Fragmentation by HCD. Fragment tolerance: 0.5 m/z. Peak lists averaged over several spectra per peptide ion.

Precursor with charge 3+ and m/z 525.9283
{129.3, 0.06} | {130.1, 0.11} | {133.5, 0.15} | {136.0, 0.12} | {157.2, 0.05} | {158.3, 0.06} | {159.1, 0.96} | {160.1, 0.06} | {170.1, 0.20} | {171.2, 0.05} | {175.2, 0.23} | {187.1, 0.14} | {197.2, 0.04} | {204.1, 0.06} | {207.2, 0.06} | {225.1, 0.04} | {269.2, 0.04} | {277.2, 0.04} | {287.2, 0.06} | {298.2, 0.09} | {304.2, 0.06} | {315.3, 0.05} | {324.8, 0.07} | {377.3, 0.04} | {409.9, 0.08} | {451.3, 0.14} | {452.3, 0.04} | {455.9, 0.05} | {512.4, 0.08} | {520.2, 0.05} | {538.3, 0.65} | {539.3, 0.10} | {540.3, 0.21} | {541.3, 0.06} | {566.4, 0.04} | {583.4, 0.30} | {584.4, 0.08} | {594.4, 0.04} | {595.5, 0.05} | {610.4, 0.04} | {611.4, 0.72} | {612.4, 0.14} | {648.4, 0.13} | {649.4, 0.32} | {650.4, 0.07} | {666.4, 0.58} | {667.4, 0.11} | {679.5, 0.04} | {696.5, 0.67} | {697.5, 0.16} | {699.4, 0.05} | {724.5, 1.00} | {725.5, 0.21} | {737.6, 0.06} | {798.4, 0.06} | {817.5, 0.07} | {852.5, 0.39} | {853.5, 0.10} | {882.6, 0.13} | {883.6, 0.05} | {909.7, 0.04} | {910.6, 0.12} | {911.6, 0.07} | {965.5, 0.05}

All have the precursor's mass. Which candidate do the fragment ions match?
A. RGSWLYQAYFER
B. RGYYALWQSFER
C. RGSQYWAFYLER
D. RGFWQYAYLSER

B, RGYYALWQSFER. Matching b and y ions: 3 for A, 15 for B, 3 for C and 5 for D.

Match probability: 99%
What each peak is: 136.0 [immonium Y], 157.2 [y1-18], 159.1 [immonium W], 175.2 [y1], 197.2 [b2-17], 287.2 [y2-17], 304.2 [y2], 377.3 [b3], 451.3 [y3], 452.3 [y3 M+1], 455.9 [b7^2], 512.4 [a4], 538.3 [y4], 539.3 [y4 M+1], 540.3 [b4], 541.3 [b4 M+1], 583.4 [a5], 594.4 [b5-17], 611.4 [b5], 612.4 [b5 M+1], 648.4 [y5-18], 649.4 [y5-17], 650.4 [y5-17 M+1], 666.4 [y5], 667.4 [y5 M+1], 724.5 [b6], 725.5 [b6 M+1], 852.5 [y6], 853.5 [y6 M+1], 882.6 [a7], 910.6 [b7], 911.6 [b7 M+1], 965.5 [y7]